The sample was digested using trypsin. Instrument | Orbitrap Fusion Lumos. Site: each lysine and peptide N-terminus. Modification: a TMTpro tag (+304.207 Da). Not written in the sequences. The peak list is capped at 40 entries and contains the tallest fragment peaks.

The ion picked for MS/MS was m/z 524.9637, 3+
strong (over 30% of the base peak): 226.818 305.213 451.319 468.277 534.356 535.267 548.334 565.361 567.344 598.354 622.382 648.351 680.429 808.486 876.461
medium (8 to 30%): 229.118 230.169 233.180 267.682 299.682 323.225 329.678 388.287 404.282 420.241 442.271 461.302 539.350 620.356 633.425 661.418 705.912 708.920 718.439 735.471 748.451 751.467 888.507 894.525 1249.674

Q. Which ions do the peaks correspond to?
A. y1 +K (451.319) | y2 +M(ox) (598.354) | y2++ (299.682) | b1 +D (420.241) | b2 +D (535.267) | b3 +I (648.351) | b5 +ID (876.461) | y2-CH4SO (534.356) | y2-CH4SO++ (267.682) | y3-CH4SO (633.425) | y4-CH4SO (748.451) | a3 (620.356) | intact tag (305.213)

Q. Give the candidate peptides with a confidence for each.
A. DDIIDVM(ox)K
Confidence: 99%

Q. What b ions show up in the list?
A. b1, b2, b3 and b5.

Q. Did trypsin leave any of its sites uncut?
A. Missed sites: 0.

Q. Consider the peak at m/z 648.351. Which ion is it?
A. m/z 648.351, ion b3, the first 3 residues (DDI), charge 1+.

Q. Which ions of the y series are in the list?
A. y1 and y2.